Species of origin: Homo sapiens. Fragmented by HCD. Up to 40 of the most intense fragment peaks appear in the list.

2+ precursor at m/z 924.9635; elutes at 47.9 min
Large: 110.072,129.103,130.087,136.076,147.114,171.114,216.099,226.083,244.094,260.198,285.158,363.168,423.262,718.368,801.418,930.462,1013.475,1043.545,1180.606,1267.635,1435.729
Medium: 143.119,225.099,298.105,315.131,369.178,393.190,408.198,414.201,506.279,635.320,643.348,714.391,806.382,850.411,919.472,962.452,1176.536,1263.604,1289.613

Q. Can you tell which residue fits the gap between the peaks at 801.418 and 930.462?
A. The gap amounts to 129.044; the matching residue is glutamate (E) at residue mass 129.043.

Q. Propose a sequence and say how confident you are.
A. VANEPASHLESAGYYLK
ID confidence: 0.99
Alternative assignments: nothing close

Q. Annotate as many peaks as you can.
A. 147.11: y1, 260.20: y2, 423.26: y3, 643.35: y5, 714.39: y6, 801.42: y7, 930.46: y8, 1043.55: y9, 1180.61: y10, 1267.64: y11, 1435.73: y13, 718.37: y13++, 171.11: b2, 285.16: b3, 414.20: b4, 806.38: b8, 919.47: b9, 1263.60: b13, 129.10: y1-H2O, 130.09: y1-NH3, 143.12: a2, 216.10: internal-SAG, 225.10: internal-SH, 226.08: internal-NE-H2O, 244.09: internal-NE, 315.13: internal-ANE, 393.19: internal-PASH, 635.32: internal-PASHLE, 110.07: imm(H), 136.08: imm(Y)

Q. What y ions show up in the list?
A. y1, y2, y3, y5, y6, y7, y8, y9, y10, y11 and y13.